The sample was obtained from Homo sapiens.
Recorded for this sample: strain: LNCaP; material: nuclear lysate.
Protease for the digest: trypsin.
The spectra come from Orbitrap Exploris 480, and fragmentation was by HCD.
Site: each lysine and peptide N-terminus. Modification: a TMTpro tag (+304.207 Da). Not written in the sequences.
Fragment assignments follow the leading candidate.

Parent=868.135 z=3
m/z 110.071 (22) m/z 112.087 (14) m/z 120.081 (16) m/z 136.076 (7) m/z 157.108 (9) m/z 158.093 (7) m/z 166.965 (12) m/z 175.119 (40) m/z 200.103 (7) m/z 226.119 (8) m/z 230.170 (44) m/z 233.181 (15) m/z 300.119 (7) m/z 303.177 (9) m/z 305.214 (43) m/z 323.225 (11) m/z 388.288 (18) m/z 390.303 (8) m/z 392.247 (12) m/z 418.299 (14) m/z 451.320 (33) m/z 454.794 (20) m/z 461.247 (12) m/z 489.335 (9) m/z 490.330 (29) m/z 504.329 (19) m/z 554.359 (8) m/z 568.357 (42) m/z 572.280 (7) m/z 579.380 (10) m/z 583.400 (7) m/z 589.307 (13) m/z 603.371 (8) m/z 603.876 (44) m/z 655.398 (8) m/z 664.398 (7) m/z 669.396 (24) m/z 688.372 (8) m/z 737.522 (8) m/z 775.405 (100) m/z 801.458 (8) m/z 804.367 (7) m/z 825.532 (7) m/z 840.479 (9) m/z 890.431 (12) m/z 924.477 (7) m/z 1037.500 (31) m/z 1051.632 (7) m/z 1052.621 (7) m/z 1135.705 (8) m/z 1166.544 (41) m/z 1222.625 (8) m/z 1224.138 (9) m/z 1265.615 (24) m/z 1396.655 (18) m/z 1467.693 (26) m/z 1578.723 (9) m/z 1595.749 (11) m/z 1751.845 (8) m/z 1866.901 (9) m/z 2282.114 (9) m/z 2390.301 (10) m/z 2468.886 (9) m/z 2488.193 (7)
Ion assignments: {"y1": 175.119, "y2": 303.177, "y4": 461.247, "y5": 589.307, "y6": 688.372, "y7": 775.405, "y8": 890.431, "y9": 1037.500, "y10": 1166.544, "y11": 1265.615, "y12": 1396.655, "y13": 1467.693, "y14": 1595.749, "y16": 1751.845, "b1": 737.522, "b3²⁺": 454.794, "b4²⁺": 504.329, "b5": 1135.705, "b5²⁺": 568.357, "b6²⁺": 603.876, "b7²⁺": 669.396, "y1-H2O": 157.108, "y1-NH3": 158.093, "y5-NH3": 572.280, "y14-NH3": 1578.723, "internal QA": 200.103, "immonium R-NH3": 112.087, "immonium F": 120.081, "tag ion": 305.214}
Leading candidate: KNGVQAMVEFDSVQSAQR - 99%
Modified residues: only the fixed ones | Intensity explained: 61% | Cleavages seen: 16 of 17 | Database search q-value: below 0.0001 | Protein match: Heterogeneous nuclear ribonucleoprotein L (HNRNPL, P14866) | Residues: 229-246 | Protein's organism: Homo sapiens | Residues whose order the peaks leave open: S15-A16